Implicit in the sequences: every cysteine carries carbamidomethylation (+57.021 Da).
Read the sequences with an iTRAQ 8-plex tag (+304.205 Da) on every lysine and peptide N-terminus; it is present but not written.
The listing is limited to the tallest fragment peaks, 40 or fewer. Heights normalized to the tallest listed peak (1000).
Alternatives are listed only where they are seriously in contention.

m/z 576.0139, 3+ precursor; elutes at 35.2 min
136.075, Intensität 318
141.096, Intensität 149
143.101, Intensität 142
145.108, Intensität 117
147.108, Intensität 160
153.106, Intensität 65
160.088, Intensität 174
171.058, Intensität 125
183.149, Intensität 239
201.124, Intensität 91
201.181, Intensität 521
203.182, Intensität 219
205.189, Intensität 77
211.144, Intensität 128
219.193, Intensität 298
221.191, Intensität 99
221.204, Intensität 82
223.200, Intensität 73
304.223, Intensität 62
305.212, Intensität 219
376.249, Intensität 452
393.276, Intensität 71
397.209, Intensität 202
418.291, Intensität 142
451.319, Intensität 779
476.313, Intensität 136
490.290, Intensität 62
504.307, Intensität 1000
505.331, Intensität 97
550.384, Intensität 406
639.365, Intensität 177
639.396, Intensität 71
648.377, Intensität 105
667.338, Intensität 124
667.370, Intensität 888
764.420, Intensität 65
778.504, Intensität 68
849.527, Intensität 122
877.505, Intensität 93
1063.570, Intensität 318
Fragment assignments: {"451.32": "y1", "550.38": "y2", "778.50": "y4", "849.53": "y5", "376.25": "b1", "504.31": "b2", "667.37": "b3", "764.42": "b4", "877.51": "b5", "1063.57": "b7", "476.31": "a2", "183.15": "PI-CO internal", "211.14": "PI internal", "397.21": "PIAD internal", "136.08": "Imm-Y", "305.21": "intact tag"}
Putative peptide: AQYPIADLVK (confident, 99%)
Modifications: only the fixed ones
Calculated monoisotopic mass: 1725.0286 Da
Matched intensity: 62%
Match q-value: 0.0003
Protein's organism: Mus musculus
Measured neutral mass: 1725.020 Da
Order taken from the database: none

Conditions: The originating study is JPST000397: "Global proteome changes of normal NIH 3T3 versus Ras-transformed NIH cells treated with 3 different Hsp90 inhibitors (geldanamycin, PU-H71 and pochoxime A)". The sample derives from Mus musculus. Recorded for this sample: material: cultured fibroblast cells; time: 24 h treatment; medium: DMEM with 10% fetal bovine serum; mixed in run: normal NIH-3T3 and Ras-transformed NIH-3T3 cells treated with vehicle (DMSO), geldanamycin, PU-H71 or pochoxime A. The digest was prepared with trypsin. These spectra were measured on TripleTOF 5600.